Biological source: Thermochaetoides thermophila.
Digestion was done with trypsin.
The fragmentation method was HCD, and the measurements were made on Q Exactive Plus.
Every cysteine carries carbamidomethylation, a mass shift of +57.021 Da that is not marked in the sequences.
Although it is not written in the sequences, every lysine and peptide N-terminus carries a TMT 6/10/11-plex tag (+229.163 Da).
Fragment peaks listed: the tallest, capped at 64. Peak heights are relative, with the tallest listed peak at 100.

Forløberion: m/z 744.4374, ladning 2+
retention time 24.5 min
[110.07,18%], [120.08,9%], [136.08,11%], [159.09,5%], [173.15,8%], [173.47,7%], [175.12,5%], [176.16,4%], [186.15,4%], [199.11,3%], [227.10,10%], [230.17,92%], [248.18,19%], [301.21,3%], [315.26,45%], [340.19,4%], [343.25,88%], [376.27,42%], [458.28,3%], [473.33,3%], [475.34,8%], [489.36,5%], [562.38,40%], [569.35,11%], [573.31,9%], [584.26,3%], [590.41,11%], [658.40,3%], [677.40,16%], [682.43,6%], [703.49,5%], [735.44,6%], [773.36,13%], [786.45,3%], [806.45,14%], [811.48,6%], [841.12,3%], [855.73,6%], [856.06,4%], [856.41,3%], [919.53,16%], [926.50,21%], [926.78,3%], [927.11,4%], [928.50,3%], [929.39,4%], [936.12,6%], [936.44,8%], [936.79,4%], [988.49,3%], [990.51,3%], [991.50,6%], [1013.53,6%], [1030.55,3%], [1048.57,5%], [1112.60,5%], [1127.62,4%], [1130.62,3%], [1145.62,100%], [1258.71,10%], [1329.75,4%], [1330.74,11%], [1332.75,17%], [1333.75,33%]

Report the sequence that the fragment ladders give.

The precursor, m/z 744.4374 with charge state 2+, has neutral mass 1486.860 Da.

y series | from C-terminus | start H2O + H+ (19.018):
y1 376.27: +357.25 = K(+229.16)
y2 475.34: +99.07 = V
y3 562.38: +87.04 = S
y4 677.40: +115.02 = D
y5 806.45: +129.05 = E
y6 919.53: +113.08 = L/I
y7 1048.57: +129.04 = E
y8 1145.62: +97.05 = P
Interval from the last y ion to the full peptide (MH+): 342.25 = L/I with the terminal +229.16

Series: b; read from: N-terminus; start: a proton (1.007):
b1 343.25: +342.24 = L/I with the terminal +229.16
b3 569.35: +226.10 = perhaps E + P (order unknown)
b4 682.43: +113.08 = L/I
b5 811.48: +129.05 = E
b6 926.50: +115.02 = D
b7 1013.53: +87.03 = S
b8 1112.60: +99.07 = V
Delta mass, final b ion to full peptide (MH+ minus water): 357.26 = K(+229.16)

The matched peptide reads LPELEDSVK and has a calculated mass of 1486.865 Da. Caveat: nothing in these steps tells L from I.

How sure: near certain, 99%
Interpreted peaks:
* 1145.62 = y_8
* 230.17 = intact tag
* 343.25 = b_1
* 315.26 = a_1
* 376.27 = y_1
* 562.38 = y_3
* 926.50 = b_6
* 677.40 = y_4
* 919.53 = y_6
* 806.45 = y_5
* 569.35 = b_3
* 227.10 = int(PE)
* 573.31 = y_8^2+
* 475.34 = y_2
* 811.48 = b_5
* 735.44 = p-18^2+
* 682.43 = b_4
* 1013.53 = b_7
* 1112.60 = b_8
* 1048.57 = y_7
* 1127.62 = y_8-18
* 340.19 = int(PEL)
* 199.11 = int(PE-28)
* 1030.55 = y_7-18
* 584.26 = int(PELED)